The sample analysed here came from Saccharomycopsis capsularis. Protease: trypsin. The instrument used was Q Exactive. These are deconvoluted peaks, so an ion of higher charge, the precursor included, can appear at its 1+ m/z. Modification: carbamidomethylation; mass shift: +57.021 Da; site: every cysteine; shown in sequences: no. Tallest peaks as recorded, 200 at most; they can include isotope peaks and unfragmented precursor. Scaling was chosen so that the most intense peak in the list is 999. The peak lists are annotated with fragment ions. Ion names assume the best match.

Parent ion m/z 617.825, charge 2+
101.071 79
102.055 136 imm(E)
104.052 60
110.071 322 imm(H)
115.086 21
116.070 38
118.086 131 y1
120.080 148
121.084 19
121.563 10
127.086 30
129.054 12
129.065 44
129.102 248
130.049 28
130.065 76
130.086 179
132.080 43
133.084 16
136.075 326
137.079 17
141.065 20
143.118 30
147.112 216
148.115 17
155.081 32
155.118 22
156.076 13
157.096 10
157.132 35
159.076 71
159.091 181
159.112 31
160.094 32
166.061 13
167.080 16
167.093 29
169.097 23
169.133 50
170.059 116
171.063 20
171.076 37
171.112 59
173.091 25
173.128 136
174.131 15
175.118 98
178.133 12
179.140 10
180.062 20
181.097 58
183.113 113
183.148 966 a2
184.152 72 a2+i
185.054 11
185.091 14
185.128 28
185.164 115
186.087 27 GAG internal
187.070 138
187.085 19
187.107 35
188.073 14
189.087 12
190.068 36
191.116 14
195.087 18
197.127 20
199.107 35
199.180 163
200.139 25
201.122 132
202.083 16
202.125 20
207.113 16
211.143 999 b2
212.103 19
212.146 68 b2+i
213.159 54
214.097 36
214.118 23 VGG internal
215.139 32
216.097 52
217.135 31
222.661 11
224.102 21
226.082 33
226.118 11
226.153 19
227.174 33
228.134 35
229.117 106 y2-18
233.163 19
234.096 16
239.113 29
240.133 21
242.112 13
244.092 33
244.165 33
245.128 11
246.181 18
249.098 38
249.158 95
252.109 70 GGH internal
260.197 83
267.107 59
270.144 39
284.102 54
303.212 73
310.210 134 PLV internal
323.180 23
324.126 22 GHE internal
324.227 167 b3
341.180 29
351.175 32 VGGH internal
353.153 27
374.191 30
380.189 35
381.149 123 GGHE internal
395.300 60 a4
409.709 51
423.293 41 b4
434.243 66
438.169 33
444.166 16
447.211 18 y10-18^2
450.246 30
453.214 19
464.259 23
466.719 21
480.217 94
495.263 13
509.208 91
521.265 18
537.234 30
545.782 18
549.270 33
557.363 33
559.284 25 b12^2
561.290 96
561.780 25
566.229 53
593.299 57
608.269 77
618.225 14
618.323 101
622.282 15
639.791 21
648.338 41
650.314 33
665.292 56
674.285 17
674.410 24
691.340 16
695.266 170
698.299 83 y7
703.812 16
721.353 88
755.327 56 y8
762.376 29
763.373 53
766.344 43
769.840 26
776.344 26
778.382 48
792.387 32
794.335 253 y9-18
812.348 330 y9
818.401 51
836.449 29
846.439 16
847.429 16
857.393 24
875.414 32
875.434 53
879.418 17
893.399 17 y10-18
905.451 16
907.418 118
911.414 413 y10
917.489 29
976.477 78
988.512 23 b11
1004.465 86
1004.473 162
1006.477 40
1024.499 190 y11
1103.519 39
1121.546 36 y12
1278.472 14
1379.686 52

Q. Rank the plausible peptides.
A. LPLVGGHEGAGEV
Estimated confidence: near certain

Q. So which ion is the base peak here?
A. The annotation at m/z 211.143 is b2, which stands for the first 2 residues (LP), charge 1+.

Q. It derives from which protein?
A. alcohol dehydrogenase (DASC09_031580, A0AAV5QNU6, Saccharomycopsis crataegensis), residues 86 to 98.